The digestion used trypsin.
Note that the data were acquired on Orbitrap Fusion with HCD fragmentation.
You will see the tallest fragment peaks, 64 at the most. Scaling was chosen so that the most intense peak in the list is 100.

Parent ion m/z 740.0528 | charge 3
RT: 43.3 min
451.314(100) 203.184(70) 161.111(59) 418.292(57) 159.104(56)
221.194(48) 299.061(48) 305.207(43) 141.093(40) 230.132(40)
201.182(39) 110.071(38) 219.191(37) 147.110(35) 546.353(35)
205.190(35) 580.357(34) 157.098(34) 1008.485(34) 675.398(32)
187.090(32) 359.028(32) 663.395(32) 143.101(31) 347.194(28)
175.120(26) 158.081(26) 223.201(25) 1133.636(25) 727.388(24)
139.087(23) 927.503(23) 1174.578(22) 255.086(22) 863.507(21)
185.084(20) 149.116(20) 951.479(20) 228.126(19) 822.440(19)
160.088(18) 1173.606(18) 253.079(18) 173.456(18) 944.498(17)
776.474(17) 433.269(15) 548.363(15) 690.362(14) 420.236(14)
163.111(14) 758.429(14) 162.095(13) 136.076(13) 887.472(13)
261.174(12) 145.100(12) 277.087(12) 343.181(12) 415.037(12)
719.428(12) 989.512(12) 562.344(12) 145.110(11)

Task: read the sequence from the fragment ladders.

Given a precursor m/z of 740.0528 and a charge of 3+, the neutral mass equals 2217.137 Da.

y series | from C-terminus | start H2O + H+ (19.018):
y1 451.314: +432.296 = K(+304.21)
y2 580.357: +129.043 = E
y3 727.388: +147.031 = M(+15.99)
y5 927.503: +200.115 = tentatively L/I + S, or T + V, order unknown
Interval from the last y ion to the full peptide (MH+): 1290.64 = a gap that this step does not resolve

b series (read from the N-terminus; start 1.007, a proton):
b1 418.292: +417.285 = L/I with the terminal +304.21
b2 546.353: +128.061 = Q
b3 675.398: +129.045 = E
b4 822.440: +147.042 = M(+15.99)
b5 951.479: +129.039 = E
b6 1008.485: +57.006 = G

b 1008.485 plus y 927.503 differs from the neutral mass plus two protons by 283.16 = a gap that this step does not resolve

The steps fix [iTRAQ8plex]-LQEM[Oxidation]EG[283.16][200.115]M[Oxidation]EK[iTRAQ8plex], where a mass stands for residues that they leave open. Mass does not tell L from I, so L stands for either.

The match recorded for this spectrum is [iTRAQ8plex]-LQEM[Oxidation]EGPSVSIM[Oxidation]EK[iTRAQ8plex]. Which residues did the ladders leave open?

PSV accounts for the 283.16 gap (calc. 283.153).
SI accounts for the 200.115 gap (calc. 200.116).
Total: 2217.148 Da calculated, 2217.137 Da from the precursor.

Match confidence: 0.99
Fragment ions: 451.314: y1 +K[iTRAQ8plex], 580.357: y2 +E, 727.388: y3 +M[Oxidation], 927.503: y5 +SI, 418.292: b1 +[iTRAQ8plex]-L, 546.353: b2 +Q, 675.398: b3 +E, 822.440: b4 +M[Oxidation], 951.479: b5 +E, 1008.485: b6 +G, 562.344: y2-H2O, 663.395: y3-CH4SO, 776.474: y4-CH4SO, 863.507: y5-CH4SO, 690.362: y10-NH3++, 758.429: b4-CH4SO, 887.472: b5-CH4SO, 1174.578: b8-H2O